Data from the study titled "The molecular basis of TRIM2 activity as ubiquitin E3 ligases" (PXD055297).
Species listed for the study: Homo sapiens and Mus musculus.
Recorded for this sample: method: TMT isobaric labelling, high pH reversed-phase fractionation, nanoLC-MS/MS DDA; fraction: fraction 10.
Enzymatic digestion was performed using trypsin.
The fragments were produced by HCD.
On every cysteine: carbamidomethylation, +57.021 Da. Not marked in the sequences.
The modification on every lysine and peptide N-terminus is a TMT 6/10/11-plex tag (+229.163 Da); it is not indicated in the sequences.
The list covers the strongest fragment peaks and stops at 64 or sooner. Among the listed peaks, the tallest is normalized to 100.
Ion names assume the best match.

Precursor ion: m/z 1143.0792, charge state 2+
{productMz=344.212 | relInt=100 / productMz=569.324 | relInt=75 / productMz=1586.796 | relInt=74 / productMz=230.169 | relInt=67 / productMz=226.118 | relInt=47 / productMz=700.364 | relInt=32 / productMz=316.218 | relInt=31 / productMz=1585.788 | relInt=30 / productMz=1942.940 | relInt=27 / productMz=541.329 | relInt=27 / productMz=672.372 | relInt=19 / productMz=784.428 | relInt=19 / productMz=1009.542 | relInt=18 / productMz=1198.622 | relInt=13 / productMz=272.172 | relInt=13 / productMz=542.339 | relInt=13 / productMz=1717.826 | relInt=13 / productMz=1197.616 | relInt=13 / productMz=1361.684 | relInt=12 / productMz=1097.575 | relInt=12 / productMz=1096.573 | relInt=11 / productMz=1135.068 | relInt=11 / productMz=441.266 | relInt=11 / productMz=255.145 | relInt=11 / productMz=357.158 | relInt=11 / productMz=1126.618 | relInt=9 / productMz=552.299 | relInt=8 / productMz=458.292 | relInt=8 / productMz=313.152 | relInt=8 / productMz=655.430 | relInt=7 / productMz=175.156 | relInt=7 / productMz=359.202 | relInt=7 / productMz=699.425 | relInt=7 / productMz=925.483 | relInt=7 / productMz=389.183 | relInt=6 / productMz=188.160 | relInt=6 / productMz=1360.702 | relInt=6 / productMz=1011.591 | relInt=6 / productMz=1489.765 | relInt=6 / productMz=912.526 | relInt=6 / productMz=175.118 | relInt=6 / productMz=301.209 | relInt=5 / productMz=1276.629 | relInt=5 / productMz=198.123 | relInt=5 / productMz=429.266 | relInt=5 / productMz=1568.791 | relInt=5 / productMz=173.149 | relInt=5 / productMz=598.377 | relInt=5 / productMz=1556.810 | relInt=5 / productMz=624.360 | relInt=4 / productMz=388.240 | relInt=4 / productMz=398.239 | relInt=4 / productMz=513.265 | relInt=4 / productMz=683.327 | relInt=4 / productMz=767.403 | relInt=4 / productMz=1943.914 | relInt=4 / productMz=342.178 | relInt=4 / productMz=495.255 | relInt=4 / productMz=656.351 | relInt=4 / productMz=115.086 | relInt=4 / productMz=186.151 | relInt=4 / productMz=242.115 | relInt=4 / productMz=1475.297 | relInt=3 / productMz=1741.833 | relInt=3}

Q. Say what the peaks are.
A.
y1	175.118
y2	272.172
y3	359.202
y8	784.428
y10	1009.542
y11	1096.573
y12	1197.616
y13	1360.702
y15	1585.788
b1	344.212
b2	441.266
b3	569.324
b4	700.364
b6	925.483
b9	1276.629
y2-NH3	255.145
y3-NH3	342.178
y8-NH3	767.403
y15-NH3	1568.791
b3-NH3	552.299
b4-NH3	683.327
a1	316.218
a3	541.329
a4	672.372
internal-PQ-CO	198.123
internal-PQ	226.118
internal-PGS	242.115
internal-SPQ	313.152
internal-PQM	357.158
internal-PQY	389.183
internal-PGSALS	513.265
cleaved tag	230.169
y11 M+1	1097.575
y12 M+1	1198.622

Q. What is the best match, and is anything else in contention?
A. NPQMPQYTSPQPGSALSPR
Confidence: firm

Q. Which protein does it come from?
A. AT-rich interactive domain-containing protein 1A (Arid1a, A2BH40, Mus musculus), residues 757 to 775.